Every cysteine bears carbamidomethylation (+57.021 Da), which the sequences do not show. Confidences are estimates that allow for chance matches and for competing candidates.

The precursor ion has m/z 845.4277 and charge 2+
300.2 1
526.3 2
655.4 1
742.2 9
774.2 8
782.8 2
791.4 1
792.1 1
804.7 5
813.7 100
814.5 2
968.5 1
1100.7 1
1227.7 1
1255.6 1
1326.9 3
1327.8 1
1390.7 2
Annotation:
- 774.2: y13++
- 300.2: b2
- 526.3: b4
- 655.4: b5
- 968.5: b8
- 1255.6: b11
Peptide: [Formyl]-DRPEETVISTVM[Oxidation]LR (speculative)

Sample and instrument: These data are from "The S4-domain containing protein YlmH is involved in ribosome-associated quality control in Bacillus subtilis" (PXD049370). Origin (species): Bacillus subtilis subsp. subtilis str. 168. The sample: strain: 168; material: cells; medium: LB; extract: anti-FLAG affinity pull-down, in-gel tryptic digest. The proteins underwent trypsin digestion. Data acquired on Q Exactive Plus. Fragment m/z values are accurate only to about 0.5.